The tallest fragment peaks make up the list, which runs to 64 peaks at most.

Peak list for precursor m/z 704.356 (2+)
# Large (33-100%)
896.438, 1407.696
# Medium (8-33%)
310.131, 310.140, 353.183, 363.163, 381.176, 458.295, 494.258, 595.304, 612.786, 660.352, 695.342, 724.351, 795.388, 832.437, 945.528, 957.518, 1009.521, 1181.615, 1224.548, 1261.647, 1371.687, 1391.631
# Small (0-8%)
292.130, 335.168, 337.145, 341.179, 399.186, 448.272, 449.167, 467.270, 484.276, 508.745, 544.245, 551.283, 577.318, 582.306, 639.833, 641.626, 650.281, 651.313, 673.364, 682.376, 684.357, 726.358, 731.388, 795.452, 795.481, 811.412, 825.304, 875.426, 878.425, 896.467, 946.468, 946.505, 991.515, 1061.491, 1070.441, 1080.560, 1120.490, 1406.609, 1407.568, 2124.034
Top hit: EPTAITAM[Oxidation]ELSTK, probability 99%
Modifications: oxidation on M8
Chemical formula: C59H102N14O23S
Calculated monoisotopic mass: 1406.6963 Da
Backbone bonds with an ion: 9 of 12
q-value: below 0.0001
Assignments: b_3-18 at 310.140; b_4-18 at 381.176; b_4 at 399.186; y_4 at 448.272; int(TAM[Oxidation]E) at 449.167; int(PTAIT) at 484.276; b_5-18 at 494.258; y_5 at 577.318; y_11-18^2+ at 582.306; b_6-18 at 595.304; y_12^2+ at 639.833; y_6-64 at 660.352; b_7 at 684.357; precursor-18^2+ at 695.342; y_6 at 724.351; y_7-64 at 731.388; y_7 at 795.388; y_8-64 at 832.437; y_8-18 at 878.425; y_8 at 896.438; y_9-64 at 945.528; y_9-18 at 991.515; y_9 at 1009.521; y_10 at 1080.560; y_11 at 1181.615; precursor at 1407.696

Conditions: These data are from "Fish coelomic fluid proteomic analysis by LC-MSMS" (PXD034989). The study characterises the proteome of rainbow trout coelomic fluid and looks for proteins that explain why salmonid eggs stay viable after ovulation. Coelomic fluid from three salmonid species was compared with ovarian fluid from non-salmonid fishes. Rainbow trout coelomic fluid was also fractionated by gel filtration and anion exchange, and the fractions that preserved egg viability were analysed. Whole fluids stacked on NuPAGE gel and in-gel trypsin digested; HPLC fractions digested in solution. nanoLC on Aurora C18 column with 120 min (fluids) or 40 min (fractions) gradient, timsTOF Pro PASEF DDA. The proteins had been digested by trypsin. Run on timsTOF Pro.